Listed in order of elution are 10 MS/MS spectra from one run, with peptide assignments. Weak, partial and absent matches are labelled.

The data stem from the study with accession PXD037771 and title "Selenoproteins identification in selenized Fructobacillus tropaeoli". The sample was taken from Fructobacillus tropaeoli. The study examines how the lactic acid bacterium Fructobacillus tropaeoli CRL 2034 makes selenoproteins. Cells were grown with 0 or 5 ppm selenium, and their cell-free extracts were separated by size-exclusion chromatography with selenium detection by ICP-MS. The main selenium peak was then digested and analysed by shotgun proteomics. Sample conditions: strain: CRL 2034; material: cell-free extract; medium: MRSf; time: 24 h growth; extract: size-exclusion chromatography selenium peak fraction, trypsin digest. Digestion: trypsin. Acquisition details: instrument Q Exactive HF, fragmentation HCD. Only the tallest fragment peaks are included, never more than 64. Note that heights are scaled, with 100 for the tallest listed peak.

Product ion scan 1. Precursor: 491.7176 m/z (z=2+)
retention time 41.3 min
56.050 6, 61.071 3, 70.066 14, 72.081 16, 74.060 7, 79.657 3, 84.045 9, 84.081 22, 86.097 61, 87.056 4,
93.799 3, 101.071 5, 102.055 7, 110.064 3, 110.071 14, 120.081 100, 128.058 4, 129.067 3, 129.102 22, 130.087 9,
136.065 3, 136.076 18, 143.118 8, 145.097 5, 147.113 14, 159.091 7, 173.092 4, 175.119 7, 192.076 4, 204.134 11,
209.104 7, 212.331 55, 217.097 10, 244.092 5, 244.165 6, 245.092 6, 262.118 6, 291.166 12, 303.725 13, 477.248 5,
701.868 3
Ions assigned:
imm E-18: 84.045
imm K-17: 84.081
imm N: 87.056
imm E: 102.055
imm F: 120.081
y1-18: 129.102
y1-17: 130.087
y1: 147.113
imm W: 159.091
y2: 204.134
b2-17: 245.092
b2: 262.118
y3: 291.166
y4: 477.248
Sequence: FNEDWSGK (0.85)
Chemical formula: C44H59N11O15
Monoisotopic mass: 981.4192 Da
Bond coverage: 5 of 7
Protein's organism: Fructobacillus tropaeoli

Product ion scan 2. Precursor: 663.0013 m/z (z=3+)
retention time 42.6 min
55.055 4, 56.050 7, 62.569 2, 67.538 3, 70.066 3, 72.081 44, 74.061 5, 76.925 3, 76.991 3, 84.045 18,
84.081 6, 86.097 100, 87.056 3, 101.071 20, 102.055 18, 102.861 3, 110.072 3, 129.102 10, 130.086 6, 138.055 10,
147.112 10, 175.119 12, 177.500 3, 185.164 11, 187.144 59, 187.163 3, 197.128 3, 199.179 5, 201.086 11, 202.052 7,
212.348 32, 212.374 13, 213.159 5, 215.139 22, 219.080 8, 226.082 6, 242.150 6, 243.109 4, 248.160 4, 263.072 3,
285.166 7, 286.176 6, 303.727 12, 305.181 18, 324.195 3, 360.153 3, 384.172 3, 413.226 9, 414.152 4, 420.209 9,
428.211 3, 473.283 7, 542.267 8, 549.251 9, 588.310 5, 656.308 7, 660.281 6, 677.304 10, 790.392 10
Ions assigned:
imm V: 72.081
y1^2: 74.061
imm E-18: 84.045
imm K-17: 84.081
imm L/I: 86.097
imm N: 87.056
imm Q: 101.071
imm E: 102.055
y1-18: 129.102
y1-17: 130.086
y1: 147.112
internal LV-28: 185.164
internal AE: 201.086
internal LV: 213.159
internal LQ: 242.150
internal NQ: 243.109
y2: 248.160
b2: 285.166
y3: 305.181
b6-17^2: 384.172
b3: 413.226
y4: 420.209
b7^2: 428.211
b4: 542.267
y5: 549.251
b5: 656.308
y6-17: 660.281
y6: 677.304
y7: 790.392
Sequence: RQQENQAELVLQEDGTK via the M+1 peak (0.99)
Chemical formula: C81H136N26O32
Monoisotopic mass: 1984.9814 Da
Bond coverage: 12 of 16
Protein's organism: Fructobacillus tropaeoli

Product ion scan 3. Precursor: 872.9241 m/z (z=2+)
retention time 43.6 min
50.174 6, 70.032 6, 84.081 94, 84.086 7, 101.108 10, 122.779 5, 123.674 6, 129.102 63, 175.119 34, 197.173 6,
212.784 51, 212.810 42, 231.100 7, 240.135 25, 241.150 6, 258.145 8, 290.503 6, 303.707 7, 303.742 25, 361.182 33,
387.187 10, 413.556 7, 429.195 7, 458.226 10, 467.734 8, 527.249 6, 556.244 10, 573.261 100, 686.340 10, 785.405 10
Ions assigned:
imm K-17: 84.081
a1: 101.108
y1: 175.119
b2-18: 240.135
b2: 258.145
y3: 361.182
b3: 387.187
internal EADL: 429.195
b4: 458.226
y5-17: 556.244
b5: 573.261
b6: 686.340
b7: 785.405
Sequence: KEEADLVVATDPDADR via the M+1 peak (0.99)
Chemical formula: C72H118N20O30
Monoisotopic mass: 1742.8323 Da
Bond coverage: 8 of 15

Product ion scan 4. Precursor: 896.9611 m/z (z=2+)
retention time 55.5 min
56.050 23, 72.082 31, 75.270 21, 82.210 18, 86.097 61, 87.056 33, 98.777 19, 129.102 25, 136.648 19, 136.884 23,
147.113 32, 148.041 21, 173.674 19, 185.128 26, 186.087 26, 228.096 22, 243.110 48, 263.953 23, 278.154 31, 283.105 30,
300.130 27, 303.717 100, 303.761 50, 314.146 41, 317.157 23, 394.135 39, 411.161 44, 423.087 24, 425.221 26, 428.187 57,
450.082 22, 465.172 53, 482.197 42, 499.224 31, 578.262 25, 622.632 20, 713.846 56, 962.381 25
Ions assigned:
imm V: 72.082
imm L/I: 86.097
imm N: 87.056
y1-18: 129.102
y1: 147.113
b2: 186.087
y2: 278.154
b3-17: 283.105
b3: 300.130
internal NQA: 314.146
b4-17: 411.161
y3: 425.221
b4: 428.187
b5-17: 482.197
b5: 499.224
Sequence: ANNQAIVVEAQTQFMK via the M+1 peak (0.90)
Chemical formula: C77H126N22O25S
Monoisotopic mass: 1790.8985 Da
Bond coverage: 7 of 15

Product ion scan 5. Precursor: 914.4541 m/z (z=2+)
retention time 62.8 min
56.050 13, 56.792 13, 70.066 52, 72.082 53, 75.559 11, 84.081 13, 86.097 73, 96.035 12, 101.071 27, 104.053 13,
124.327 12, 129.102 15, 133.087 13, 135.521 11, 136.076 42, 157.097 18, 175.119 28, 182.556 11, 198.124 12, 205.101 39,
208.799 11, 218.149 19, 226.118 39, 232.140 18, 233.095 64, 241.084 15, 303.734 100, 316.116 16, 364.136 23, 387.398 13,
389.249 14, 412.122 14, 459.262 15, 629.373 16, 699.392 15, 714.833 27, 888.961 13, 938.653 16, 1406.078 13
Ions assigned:
imm L/I: 86.097
imm Q: 101.071
imm M: 104.053
imm Y: 136.076
y1: 175.119
a2: 205.101
y2: 232.140
b2: 233.095
b3: 364.136
y6: 629.373
Sequence: TMMTAQQLYEGINLGR via the M+2 peak (0.80)

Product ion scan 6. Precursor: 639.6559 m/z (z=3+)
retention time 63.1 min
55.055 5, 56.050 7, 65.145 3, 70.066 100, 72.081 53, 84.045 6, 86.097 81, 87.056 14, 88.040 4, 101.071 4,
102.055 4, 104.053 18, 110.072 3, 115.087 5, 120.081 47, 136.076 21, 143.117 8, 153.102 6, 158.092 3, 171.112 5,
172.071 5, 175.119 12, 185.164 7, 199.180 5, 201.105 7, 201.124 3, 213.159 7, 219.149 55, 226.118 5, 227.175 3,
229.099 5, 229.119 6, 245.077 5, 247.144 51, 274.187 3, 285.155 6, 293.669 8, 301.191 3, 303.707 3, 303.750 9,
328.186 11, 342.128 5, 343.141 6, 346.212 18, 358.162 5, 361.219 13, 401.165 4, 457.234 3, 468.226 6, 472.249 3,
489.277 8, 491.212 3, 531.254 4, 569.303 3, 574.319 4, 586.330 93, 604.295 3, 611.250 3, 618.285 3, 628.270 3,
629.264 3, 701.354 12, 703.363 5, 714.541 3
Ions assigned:
imm P: 70.066
imm V: 72.081
imm E-18: 84.045
imm L/I: 86.097
imm D: 88.040
imm Q: 101.071
imm E: 102.055
imm M: 104.053
imm F: 120.081
internal GL-28: 143.117
y1-17: 158.092
internal GL: 171.112
y1: 175.119
internal VL-28: 185.164
internal PM-28: 201.105
internal LD-28: 201.124
internal VL: 213.159
a2: 219.149
internal PQ: 226.118
internal PM: 229.099
internal LD: 229.119
internal DE: 245.077
b2: 247.144
y2: 274.187
y5-17^2: 285.155
y5^2: 293.669
internal VLD: 328.186
internal DEP: 342.128
b3: 346.212
internal LDE: 358.162
y3: 361.219
internal N[+0.9840]GLD: 401.165
y4-17: 472.249
y4: 489.277
y5-17: 569.303
b5: 574.319
y5: 586.330
y6: 701.354
b6: 703.363
Sequence: FVVLDEPMN[+0.9840]GLDPQSVR (0.65) or FVVLDEPMNGLDPQSVR via the M+1 peak (0.25)
A deamidated peptide is hard to tell from a heavier isotope of the unmodified one.
Protein's organism: Fructobacillus tropaeoli

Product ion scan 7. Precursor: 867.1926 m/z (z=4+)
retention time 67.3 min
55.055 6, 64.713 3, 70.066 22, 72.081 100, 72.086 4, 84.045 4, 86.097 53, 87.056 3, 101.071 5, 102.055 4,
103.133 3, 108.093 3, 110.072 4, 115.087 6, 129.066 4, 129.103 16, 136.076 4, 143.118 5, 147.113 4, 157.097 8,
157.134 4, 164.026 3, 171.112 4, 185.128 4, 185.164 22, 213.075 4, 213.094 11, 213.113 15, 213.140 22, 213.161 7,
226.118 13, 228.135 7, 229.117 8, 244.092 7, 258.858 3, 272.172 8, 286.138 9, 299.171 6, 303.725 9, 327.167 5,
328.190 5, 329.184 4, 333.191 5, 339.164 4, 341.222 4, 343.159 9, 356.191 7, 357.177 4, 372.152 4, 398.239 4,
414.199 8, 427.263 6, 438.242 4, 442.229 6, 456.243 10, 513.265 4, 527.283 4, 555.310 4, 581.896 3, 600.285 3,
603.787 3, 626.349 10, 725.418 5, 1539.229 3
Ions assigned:
imm P: 70.066
imm V: 72.081
imm E-18: 84.045
imm L/I: 86.097
imm N: 87.056
imm Q: 101.071
imm E: 102.055
imm H: 110.072
internal GA: 129.066
internal GV-28: 129.103
imm Y: 136.076
internal AV-28: 143.118
internal GV: 157.097
internal AV: 171.112
a2: 185.164
b2: 213.161
internal PQ: 226.118
internal GAV: 228.135
internal LD: 229.117
internal DGA: 244.092
y2: 272.172
internal LDG: 286.138
internal GAVA: 299.171
internal PQT: 327.167
b3: 328.190
internal DGAV: 343.159
internal LDGA: 357.177
b5-18: 438.242
b5: 456.243
b6: 555.310
b7: 626.349
b8: 725.418
b30-17^2: 1539.229
Sequence: VLDGAVAVLDGAAGVEPQTETVWHQATTYNVPR via the M+1 peak (0.60)

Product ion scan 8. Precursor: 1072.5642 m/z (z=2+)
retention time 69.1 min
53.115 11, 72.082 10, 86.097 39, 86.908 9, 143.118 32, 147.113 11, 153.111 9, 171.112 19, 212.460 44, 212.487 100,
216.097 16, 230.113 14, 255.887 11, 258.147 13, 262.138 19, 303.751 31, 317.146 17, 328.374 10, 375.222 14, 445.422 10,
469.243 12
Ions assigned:
imm V: 72.082
imm L/I: 86.097
a2: 143.118
y1: 147.113
b2: 171.112
b3: 258.147
y2: 262.138
internal SQT: 317.146
y3: 375.222
b5-18: 469.243
Sequence: GISQTGEILDLAVDQDIIDK via the M+1 peak (0.65)

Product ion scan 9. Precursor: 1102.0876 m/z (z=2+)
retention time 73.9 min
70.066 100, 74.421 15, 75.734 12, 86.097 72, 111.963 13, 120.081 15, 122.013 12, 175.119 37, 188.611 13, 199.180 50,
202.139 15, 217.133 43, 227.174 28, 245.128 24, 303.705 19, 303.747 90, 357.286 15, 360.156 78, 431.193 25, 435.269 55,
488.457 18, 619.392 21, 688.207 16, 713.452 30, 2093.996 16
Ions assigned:
imm P: 70.066
imm L/I: 86.097
imm F: 120.081
y1: 175.119
a2: 199.180
internal PF-28: 217.133
b2: 227.174
internal PF: 245.128
internal PFD: 360.156
internal PFDA: 431.193
y3: 435.269
y5: 619.392
Sequence: ILPFDAQNVLDNQDAIFIR via the M+1 peak (0.50)

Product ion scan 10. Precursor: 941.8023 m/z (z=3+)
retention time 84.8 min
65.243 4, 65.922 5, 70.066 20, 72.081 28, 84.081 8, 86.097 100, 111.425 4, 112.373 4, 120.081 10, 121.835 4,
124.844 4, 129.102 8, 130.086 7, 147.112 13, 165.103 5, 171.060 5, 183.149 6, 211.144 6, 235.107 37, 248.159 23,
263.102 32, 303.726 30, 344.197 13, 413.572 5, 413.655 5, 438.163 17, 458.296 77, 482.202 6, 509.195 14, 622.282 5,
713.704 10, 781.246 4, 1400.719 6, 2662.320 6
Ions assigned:
imm P: 70.066
imm V: 72.081
imm K-17: 84.081
imm L/I: 86.097
imm F: 120.081
y1-18: 129.102
y1-17: 130.086
y1: 147.112
internal PL-28: 183.149
internal PL: 211.144
a2: 235.107
y2: 248.159
b2: 263.102
internal PFV: 344.197
y4: 458.296
Sequence: DFIGDEPFVVLLGDDLM[+15.9949]QDEVPLTK via the M+2 peak (0.60)